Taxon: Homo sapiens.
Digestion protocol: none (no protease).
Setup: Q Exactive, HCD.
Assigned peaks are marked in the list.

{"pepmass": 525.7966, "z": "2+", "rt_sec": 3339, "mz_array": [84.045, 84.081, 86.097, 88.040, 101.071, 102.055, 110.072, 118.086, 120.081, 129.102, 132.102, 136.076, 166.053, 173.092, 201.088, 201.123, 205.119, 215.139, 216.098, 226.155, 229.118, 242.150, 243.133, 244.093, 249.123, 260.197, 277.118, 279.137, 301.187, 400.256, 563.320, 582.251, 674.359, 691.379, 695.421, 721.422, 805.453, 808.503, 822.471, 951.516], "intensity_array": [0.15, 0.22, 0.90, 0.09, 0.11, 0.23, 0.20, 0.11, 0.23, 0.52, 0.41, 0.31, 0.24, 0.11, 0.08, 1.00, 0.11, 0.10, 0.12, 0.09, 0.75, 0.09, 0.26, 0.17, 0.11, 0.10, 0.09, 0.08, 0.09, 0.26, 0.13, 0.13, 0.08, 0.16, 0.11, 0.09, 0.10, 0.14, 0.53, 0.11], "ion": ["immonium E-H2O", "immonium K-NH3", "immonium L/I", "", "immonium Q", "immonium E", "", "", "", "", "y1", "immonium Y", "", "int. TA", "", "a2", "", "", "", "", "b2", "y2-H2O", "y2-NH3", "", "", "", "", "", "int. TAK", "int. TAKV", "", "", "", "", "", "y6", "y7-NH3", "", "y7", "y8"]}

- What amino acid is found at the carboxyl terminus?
  Leucine or isoleucine, L/I.

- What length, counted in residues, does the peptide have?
  9 residues long.

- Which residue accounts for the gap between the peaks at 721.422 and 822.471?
  Measured gap 101.049 versus residue mass 101.048: a match to threonine (T).

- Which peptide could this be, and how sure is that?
  #1 VETAKVYQL (95%)
#2 VETYGLQKI (5%)

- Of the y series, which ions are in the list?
  y1, y6, y7 and y8.

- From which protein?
  RNA polymerase-associated protein RTF1 homolog (RTF1, Q92541), residues 409 to 417.

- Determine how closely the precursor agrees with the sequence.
  Calculated m/z 525.7951 implies an error of +2.8 ppm.